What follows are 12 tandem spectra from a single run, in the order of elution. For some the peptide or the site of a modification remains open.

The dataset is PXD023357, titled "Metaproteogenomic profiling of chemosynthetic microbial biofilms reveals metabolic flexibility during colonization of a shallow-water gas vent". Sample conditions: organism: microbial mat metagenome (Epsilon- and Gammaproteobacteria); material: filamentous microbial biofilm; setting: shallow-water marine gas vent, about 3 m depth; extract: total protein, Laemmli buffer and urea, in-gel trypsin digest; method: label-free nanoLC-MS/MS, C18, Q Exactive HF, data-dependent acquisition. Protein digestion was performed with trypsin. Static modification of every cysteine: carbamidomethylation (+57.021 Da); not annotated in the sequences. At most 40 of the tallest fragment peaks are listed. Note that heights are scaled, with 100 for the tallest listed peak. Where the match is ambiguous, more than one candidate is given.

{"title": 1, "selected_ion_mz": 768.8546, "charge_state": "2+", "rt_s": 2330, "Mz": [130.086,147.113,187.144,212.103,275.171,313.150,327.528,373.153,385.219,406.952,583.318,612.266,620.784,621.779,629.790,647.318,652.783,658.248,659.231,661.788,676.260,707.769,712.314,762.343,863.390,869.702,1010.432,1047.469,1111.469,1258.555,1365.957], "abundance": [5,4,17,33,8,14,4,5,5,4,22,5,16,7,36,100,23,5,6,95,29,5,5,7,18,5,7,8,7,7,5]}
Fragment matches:
| m/z | ion |
|---|---|
| 147.113 | y1 +K |
| 275.171 | y2 +Q |
| 647.318 | y5 +PM(+15.99)Q |
| 762.343 | y6 +D |
| 863.390 | y7 +T |
| 1010.432 | y8 +M(+15.99) |
| 1111.469 | y9 +T |
| 661.788 | y11++ +PN |
| 712.314 | y12++ +T |
| 130.086 | y1-NH3 |
| 385.219 | y3-H2O |
| 583.318 | y5-CH4SO |
| 1047.469 | y9-CH4SO |
| 629.790 | y11-CH4SO++ |
| 652.783 | y11-H2O++ |
| 187.144 | a2 |
| 212.103 | int(PN) |
| 313.150 | int(TPN) |
| 373.153 | int(PM(+15.99)Q) |
| 676.260 | int(PNTM(+15.99)TD) |
Proposed sequence: LTPNTM(+15.99)TDPM(+15.99)QQK (70%) or anything else (30%)
Neutral mass: 1535.695 Da

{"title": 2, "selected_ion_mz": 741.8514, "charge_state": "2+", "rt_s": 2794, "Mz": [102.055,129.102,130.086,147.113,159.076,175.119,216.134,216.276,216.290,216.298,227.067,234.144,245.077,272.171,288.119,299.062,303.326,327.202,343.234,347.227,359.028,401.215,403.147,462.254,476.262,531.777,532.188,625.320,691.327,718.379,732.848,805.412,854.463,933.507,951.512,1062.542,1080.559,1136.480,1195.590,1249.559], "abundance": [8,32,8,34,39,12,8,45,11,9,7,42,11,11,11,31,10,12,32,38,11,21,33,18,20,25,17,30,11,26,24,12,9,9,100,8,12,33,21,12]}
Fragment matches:
| m/z | ion |
|---|---|
| 147.113 | y1 +K |
| 234.144 | y2 +S |
| 347.227 | y3 +L |
| 462.254 | y4 +D |
| 625.320 | y5 +Y |
| 854.463 | y7 +SK(+14.02) |
| 951.512 | y8 +P |
| 476.262 | y8++ |
| 1080.559 | y9 +E |
| 1195.590 | y10 +D |
| 691.327 | y12++ +GE |
| 159.076 | b2 +TG |
| 288.119 | b3 +E |
| 403.147 | b4 +D |
| 532.188 | b5 +E |
| 1136.480 | b10 |
| 1249.559 | b11 +L |
| 129.102 | y1-H2O |
| 130.086 | y1-NH3 |
| 216.134 | y2-H2O |
| 933.507 | y8-H2O |
| 1062.542 | y9-H2O |
| 531.777 | y9-H2O++ |
| 732.848 | parent-H2O++ |
| 227.067 | int(ED-H2O) |
| 245.077 | int(ED) |
| 327.202 | int(PSK(+14.02)) |
| 718.379 | int(PSK(+14.02)YDL) |
| 102.055 | immonium E |
Proposed sequence: TGEDEPSK(+14.02)YDLSK (85%) or anything else (15%)
Neutral mass: 1481.688 Da

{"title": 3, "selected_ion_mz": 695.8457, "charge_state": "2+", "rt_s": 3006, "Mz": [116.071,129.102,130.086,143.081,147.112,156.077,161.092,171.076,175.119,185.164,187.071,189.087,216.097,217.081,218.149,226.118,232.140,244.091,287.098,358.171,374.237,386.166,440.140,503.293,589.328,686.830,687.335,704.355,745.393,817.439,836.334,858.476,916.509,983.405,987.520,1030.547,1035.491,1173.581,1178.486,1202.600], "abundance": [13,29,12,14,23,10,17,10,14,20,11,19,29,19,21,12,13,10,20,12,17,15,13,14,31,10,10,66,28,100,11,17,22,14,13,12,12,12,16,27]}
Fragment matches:
| m/z | ion |
|---|---|
| 147.112 | y1 +K |
| 129.102 | y1-H2O |
| 130.086 | y1-NH3 |
| 686.830 | parent-NH3++ |
| 687.335 | parent-NH3++ M+1 |
Proposed sequence: VNTDEQQEISVK as its M+1 isotope (50%) or GEDVLKAEEMAAK (5%) or anything else (45%)
Another sequence also explains some of the peaks.
Neutral mass: 1389.677 Da (M+1 peak)

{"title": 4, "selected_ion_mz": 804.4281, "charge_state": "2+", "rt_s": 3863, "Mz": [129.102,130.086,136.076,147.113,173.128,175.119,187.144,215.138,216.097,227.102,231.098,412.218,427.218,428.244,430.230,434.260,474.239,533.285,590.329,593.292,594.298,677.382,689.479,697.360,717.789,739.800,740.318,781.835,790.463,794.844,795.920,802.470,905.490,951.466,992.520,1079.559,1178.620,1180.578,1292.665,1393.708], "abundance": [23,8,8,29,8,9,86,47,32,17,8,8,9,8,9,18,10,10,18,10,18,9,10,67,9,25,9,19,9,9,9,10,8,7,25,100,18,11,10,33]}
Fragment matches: none made
Proposed sequence: unidentified
Neutral mass: 1606.842 Da

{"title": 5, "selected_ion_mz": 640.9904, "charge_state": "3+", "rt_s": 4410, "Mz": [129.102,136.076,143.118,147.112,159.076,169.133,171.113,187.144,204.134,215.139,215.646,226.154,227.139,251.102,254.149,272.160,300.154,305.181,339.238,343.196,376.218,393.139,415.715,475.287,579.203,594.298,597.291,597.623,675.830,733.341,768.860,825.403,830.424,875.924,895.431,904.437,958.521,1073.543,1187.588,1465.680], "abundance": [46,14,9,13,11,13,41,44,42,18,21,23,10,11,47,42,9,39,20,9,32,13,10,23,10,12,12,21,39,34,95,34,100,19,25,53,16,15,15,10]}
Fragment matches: none made
Proposed sequence: unknown
Neutral mass: 1919.949 Da

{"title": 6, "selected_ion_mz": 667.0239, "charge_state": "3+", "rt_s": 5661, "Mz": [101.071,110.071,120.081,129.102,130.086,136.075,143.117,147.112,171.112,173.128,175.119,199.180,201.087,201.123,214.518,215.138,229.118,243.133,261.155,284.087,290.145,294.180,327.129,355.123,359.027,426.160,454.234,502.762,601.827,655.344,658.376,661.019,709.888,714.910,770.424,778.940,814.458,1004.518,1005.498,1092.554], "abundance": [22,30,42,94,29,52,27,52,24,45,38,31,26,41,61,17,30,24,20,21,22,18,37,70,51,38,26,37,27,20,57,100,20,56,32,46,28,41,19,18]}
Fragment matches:
| m/z | ion |
|---|---|
| 147.112 | y1 +K |
| 261.155 | y2 +N |
| 601.827 | y11++ |
| 658.376 | y12++ +L |
| 714.910 | y13++ +I |
| 778.940 | y14++ +Q |
| 814.458 | y15++ +A |
| 129.102 | y1-H2O |
| 130.086 | y1-NH3 |
| 770.424 | y14-NH3++ |
| 284.087 | b3-NH3 |
| 355.123 | b4-NH3 |
| 426.160 | b5-NH3 |
| 709.888 | b14-H2O++ |
| 101.071 | a1 |
| 661.019 | parent-H2O+++ |
| 173.128 | int(LS-CO) |
| 201.123 | int(LS) |
Proposed sequence: QN(+0.98)GAAQILSRPSVLSTNNK (90%)
Neutral mass: 1998.050 Da

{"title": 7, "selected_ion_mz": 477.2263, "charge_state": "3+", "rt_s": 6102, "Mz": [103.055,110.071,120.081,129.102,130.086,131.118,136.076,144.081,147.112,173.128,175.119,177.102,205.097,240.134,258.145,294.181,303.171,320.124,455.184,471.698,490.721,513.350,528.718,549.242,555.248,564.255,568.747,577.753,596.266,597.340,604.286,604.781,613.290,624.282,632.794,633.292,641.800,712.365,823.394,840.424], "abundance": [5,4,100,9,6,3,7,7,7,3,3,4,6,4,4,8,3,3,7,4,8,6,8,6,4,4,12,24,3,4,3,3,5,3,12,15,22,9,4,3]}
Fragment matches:
| m/z | ion |
|---|---|
| 147.112 | y1 +K |
| 294.181 | y2 +F |
| 577.753 | y10++ |
| 568.747 | b10++ |
| 129.102 | y1-H2O |
| 130.086 | y1-NH3 |
| 177.102 | int(GF-CO) |
| 205.097 | int(GF) |
| 120.081 | immonium F |
Proposed sequence: KFEDIEGMEGFK (10%) or KEFERM(+15.99)TSEEK (10%) or anything else (80%)
Another sequence also explains some of the peaks.
Neutral mass: 1428.657 Da

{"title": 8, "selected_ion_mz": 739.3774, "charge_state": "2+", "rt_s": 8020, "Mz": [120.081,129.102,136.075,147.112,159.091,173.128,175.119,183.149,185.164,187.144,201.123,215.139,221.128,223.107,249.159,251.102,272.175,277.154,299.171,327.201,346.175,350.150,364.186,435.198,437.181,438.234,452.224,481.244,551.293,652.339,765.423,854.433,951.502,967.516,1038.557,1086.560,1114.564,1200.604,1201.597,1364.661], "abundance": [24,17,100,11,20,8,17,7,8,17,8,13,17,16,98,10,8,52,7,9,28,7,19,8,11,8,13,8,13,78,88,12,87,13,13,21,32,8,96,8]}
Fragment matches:
| m/z | ion |
|---|---|
| 147.112 | y1 +K |
| 1086.560 | y9 |
| 1200.604 | y10 +N |
| 277.154 | b2 +YI |
| 129.102 | y1-H2O |
| 249.159 | a2 |
| 346.175 | int(PFT) |
| 120.081 | immonium F |
| 136.075 | immonium Y |
| 1201.597 | y10 M+1 |
Proposed sequence: YINPFTDFGFKK as its M+1 isotope (35%) or anything else (65%)
Neutral mass: 1476.740 Da (M+1 peak)

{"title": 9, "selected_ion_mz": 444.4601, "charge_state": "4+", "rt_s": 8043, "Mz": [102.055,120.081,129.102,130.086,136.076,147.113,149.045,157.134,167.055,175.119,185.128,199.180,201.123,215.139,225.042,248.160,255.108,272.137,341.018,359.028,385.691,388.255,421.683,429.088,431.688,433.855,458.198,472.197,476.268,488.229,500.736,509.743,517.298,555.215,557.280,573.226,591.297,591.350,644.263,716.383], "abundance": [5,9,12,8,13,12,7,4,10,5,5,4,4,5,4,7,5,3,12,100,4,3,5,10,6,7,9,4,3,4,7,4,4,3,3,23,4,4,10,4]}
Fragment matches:
| m/z | ion |
|---|---|
| 147.113 | y1 +K |
| 248.160 | y2 +T |
| 476.268 | y4 +DL |
| 509.743 | y8++ |
| 272.137 | b2 +DR |
| 458.198 | b4 +GE |
| 573.226 | b5 +D |
| 644.263 | b6 +A |
| 129.102 | y1-H2O |
| 130.086 | y1-NH3 |
| 500.736 | y8-H2O++ |
| 557.280 | y9-H2O++ |
| 255.108 | b2-NH3 |
| 555.215 | b5-H2O |
| 102.055 | immonium E |
| 136.076 | immonium Y |
Proposed sequence: DRGEDALIIYDDLTK with a calcium ion in place of two protons (+37.947 Da); the site is not settled (90%)
Neutral mass: 1773.811 Da

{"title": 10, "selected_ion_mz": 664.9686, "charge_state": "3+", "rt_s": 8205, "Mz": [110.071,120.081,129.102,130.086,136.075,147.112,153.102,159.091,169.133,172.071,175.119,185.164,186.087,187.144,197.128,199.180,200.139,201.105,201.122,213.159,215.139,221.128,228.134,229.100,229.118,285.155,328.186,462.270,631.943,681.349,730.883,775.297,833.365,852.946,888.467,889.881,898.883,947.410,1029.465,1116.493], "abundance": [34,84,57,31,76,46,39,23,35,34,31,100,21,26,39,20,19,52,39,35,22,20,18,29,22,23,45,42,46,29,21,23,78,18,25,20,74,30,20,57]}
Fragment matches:
| m/z | ion |
|---|---|
| 147.112 | y1 +K |
| 1029.465 | y9 |
| 833.365 | y14++ |
| 898.883 | y15++ +M |
| 947.410 | y16++ +P |
| 631.943 | y16+++ |
| 197.128 | b2 +VP |
| 129.102 | y1-H2O |
| 130.086 | y1-NH3 |
| 889.881 | y15-H2O++ |
| 169.133 | a2 |
| 136.075 | immonium Y |
| 159.091 | immonium W |
Proposed sequence: VPMWELAVTSGCQYSVK and a calcium ion in place of two protons (+37.947 Da), position not fixed by the fragments (40%) or anything else (60%)
Neutral mass: 1991.884 Da

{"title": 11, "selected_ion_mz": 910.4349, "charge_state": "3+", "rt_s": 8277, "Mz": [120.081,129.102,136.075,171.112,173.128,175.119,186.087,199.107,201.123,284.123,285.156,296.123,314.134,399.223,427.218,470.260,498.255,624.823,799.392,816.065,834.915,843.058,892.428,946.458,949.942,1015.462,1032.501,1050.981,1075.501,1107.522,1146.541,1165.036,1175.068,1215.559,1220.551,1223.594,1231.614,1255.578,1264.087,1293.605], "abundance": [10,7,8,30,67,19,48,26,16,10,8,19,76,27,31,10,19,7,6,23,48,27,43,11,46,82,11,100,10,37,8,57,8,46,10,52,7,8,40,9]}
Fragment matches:
| m/z | ion |
|---|---|
| 175.119 | y1 +R |
| 624.823 | y11++ |
| 1215.559 | y21++ |
| 1264.087 | y22++ +P |
| 843.058 | y22+++ |
| 201.123 | b2 +SI |
| 399.223 | y7-H2O++ |
| 1231.614 | y11-NH3 |
| 1255.578 | y22-NH3++ |
| 173.128 | a2 |
| 120.081 | immonium F |
| 136.075 | immonium Y |
Proposed sequence: SIPVDLAM(+15.99)DDCFVAYAQNGEALRR as its M+2 isotope (60%) or anything else (40%)
Neutral mass: 2728.283 Da (M+2 peak)

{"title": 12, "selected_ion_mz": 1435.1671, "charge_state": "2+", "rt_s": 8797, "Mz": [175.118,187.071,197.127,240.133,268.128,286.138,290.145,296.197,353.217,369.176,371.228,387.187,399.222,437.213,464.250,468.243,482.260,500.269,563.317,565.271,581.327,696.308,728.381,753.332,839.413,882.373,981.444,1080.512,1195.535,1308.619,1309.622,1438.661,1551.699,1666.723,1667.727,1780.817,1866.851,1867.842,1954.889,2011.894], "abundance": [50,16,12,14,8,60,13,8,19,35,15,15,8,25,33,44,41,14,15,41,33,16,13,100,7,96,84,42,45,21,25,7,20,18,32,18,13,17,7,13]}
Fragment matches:
| m/z | ion |
|---|---|
| 175.118 | y1 +R |
| 290.145 | y2 +D |
| 437.213 | y3 +F |
| 565.271 | y4 +Q |
| 1867.842 | y16 |
| 2011.894 | y18 +GS |
| 187.071 | b2 +EG |
| 286.138 | b3 +V |
| 399.222 | b4 +I |
| 500.269 | b5 +T |
| 728.381 | b7 +VE |
| 268.128 | b3-H2O |
| 482.260 | b5-H2O |
| 581.327 | b6-H2O |
| 839.413 | b8-H2O |
| 371.228 | a4 |
| 387.187 | int(SGLE) |
Proposed sequence: EGVITVEEGSGLEDELDVVEGM(+15.99)QFDR as its M+1 isotope (85%) or anything else (15%)
Neutral mass: 2868.320 Da (M+1 peak)